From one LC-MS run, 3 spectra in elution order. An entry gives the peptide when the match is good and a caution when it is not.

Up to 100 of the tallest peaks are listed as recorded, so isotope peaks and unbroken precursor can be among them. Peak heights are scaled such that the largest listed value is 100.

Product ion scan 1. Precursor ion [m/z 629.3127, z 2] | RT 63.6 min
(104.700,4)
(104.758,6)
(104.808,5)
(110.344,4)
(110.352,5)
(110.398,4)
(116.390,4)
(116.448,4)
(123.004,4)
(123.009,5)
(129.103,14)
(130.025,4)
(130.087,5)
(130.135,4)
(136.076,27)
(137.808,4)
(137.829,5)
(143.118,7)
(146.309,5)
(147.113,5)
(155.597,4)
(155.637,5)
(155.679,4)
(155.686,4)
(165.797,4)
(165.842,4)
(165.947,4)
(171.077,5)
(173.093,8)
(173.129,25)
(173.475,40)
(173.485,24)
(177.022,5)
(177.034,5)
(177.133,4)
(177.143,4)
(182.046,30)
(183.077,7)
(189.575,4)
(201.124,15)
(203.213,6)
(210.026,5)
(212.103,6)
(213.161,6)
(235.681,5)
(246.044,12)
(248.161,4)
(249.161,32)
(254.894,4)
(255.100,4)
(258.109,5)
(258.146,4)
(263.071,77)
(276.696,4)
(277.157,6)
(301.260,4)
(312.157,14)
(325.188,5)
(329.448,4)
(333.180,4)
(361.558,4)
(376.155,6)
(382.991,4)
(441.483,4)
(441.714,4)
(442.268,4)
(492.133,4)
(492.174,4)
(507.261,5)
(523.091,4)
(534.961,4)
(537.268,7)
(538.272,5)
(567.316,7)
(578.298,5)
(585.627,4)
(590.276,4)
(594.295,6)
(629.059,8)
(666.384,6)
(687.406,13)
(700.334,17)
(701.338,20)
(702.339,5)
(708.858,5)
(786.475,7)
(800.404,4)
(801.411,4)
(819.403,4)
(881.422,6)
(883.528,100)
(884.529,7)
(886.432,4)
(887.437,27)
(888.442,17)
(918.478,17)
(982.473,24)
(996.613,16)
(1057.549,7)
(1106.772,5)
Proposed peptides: {"EAGLSVYGFGEK via the M+1 peak": "probable, 85%", "something else": "outside chance, 15%"}
Cleavages seen: 6 of 11; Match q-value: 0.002; Source protein: HTH OST-type domain-containing protein (DVU_0091, Q72FX2); Protein positions: 109-120; Measured neutral mass: 1256.611 Da (M+1 peak)
Fragment assignments: 147.113: y1 +K, 333.180: y3 +GE, 537.268: y5 +GF, 700.334: y6 +Y, 886.432: y8 +SV, 258.109: b3 +EAG, 129.103: y1-H2O, 130.087: y1-NH3, 258.146: y2-H2O, 183.077: b2-H2O, 173.093: a2, 136.076: immonium Y, 538.272: y5 iso1, 701.338: y6 iso1, 702.339: y6 iso2, 887.437: y8 iso1, 888.442: y8 iso2

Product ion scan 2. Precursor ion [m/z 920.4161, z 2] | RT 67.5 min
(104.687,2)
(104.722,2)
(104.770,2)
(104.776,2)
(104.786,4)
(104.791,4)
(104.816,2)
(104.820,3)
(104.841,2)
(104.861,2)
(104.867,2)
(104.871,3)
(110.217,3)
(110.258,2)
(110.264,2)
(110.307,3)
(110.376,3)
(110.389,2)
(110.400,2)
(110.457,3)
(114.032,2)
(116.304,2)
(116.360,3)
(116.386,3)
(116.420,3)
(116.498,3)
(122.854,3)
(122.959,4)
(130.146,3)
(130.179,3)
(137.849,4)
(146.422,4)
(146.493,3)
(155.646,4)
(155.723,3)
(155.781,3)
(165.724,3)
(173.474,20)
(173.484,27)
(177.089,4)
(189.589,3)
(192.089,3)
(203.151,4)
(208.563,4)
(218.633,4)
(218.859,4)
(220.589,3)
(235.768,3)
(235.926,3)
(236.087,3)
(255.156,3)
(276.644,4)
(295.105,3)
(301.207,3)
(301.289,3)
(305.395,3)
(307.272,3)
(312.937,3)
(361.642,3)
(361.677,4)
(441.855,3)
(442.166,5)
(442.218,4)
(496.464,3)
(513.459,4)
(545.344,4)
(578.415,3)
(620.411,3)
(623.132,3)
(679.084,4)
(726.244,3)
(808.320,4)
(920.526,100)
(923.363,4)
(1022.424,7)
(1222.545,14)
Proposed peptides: {"AN(+0.98)NFAVSLVDSC(+57.02)EEAGR": "outside chance, 30%", "ANN(+0.98)FAVSLVDSC(+57.02)EEAGR": "outside chance, 25%", "something else": "uncertain, 45%"}
Measured neutral mass: 1838.818 Da
Fragment assignments, taking the likeliest candidate: 808.320: y7, 923.363: y8 +D, 1022.424: y9 +V, 1222.545: y11 +SL

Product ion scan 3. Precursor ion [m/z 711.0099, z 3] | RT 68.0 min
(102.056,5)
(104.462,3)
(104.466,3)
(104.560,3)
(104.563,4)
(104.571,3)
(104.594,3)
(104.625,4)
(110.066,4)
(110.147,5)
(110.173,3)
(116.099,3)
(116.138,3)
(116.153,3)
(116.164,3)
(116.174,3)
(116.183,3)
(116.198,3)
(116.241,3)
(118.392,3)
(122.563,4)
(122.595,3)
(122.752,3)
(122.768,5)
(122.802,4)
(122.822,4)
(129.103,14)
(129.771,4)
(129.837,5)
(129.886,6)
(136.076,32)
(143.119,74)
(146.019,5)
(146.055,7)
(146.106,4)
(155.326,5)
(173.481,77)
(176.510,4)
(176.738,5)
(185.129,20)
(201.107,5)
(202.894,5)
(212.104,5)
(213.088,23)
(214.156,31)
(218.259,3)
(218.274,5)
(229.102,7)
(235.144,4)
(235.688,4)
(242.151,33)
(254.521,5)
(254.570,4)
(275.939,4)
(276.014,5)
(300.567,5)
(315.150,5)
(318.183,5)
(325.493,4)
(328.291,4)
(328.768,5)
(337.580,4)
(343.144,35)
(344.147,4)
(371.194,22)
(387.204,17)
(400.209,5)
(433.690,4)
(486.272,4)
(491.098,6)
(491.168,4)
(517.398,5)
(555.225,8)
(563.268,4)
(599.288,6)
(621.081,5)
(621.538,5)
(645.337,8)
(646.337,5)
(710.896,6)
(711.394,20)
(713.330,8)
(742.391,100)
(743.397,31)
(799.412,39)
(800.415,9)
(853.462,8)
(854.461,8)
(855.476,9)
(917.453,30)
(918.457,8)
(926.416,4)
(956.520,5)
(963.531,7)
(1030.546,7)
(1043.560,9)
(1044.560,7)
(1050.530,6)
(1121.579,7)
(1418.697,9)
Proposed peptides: {"(+57.02)-LAEPMNPDYSTLPPHTYK": "favoured, 70%", "something else": "outside chance, 30%"}
Measured neutral mass: 2130.008 Da
Fragment assignments: 645.337: y5, 742.391: y6 +P, 855.476: y7 +L, 956.520: y8 +T, 1043.560: y9 +S, 1418.697: y12 +PDY, 242.151: b2 +(+57.02)-LA, 371.194: b3 +E, 599.288: b5 +PM, 713.330: b6 +N, 129.103: y1-H2O, 143.119: a1, 214.156: a2, 343.144: internal PMN, 555.225: internal PMNPD, 102.056: immonium E, 136.076: immonium Y, 344.147: internal PMN iso1, 646.337: y5 iso1, 743.397: y6 iso1, 1044.560: y9 iso1

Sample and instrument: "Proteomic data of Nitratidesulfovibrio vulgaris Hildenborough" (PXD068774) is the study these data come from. Sample organism: Nitratidesulfovibrio vulgaris str. Hildenborough. The study examines how the sulfonamide antibiotic sulfamethoxazole (SMX) affects the physiology and proteome of the sulfate-reducing bacterium Nitratidesulfovibrio vulgaris Hildenborough, which transforms SMX anaerobically. Triplicate cultures grown on hydrogen plus acetate with sulfate, with or without 100 µM SMX, and SMX cultures grown with lactate and sulfate were harvested in stationary phase for label-free shotgun proteomics. Cell pellets freeze-thaw lysed, deoxycholate, DTT/IAA, in-solution trypsin digestion, BSA spike, C18 ziptip desalting; nanoLC C18 120-min gradient, Orbitrap Fusion positive mode, CID MS2 in ion trap, label-free. The protease here was trypsin. Instrument: Orbitrap Fusion; fragmentation: HCD.